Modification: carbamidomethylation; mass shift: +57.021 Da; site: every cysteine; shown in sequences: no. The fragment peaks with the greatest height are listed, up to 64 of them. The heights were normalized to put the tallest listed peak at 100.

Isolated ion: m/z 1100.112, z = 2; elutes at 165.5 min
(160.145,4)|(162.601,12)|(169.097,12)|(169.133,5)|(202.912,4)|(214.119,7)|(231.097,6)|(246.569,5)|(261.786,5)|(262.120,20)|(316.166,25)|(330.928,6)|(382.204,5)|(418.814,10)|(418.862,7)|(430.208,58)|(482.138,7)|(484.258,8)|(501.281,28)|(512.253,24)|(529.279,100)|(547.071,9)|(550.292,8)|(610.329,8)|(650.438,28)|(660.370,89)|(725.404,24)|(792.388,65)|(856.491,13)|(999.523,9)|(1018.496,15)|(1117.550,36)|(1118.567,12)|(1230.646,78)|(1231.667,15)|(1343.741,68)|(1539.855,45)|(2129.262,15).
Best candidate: HIADLAGNPEVILPVPAFNVI (confidence 0.90)
Elemental formula: C103H163N25O28 | Calculated monoisotopic mass: 2198.2099 Da | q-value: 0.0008 | Measured neutral mass: 2198.209 Da
Ion assignments: 169.097 is int PA, 214.119 is int NV, 262.120 is int FN, 316.166 is int PAF, 430.208 is int PAFN, 529.279 is int PAFNV, 550.292 is b5, 660.370 is y6, 792.388 is b8, 856.491 is y8, 1018.496 is b10, 1117.550 is b11, 1230.646 is b12, 1343.741 is b13, 1539.855 is b15

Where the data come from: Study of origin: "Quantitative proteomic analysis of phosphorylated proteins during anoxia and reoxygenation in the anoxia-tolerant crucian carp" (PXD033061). Taxon: Carassius carassius. The study asks how protein phosphorylation in the brain and liver of the anoxia-tolerant crucian carp changes during anoxia and reoxygenation. Fish were kept 5 days in normoxia, 5 days in anoxia, or 5 days in anoxia followed by 1 day of reoxygenation, and phosphopeptides were quantified label-free. This deposit holds only brain runs. Digestion enzyme: trypsin. The instrument was Q Exactive.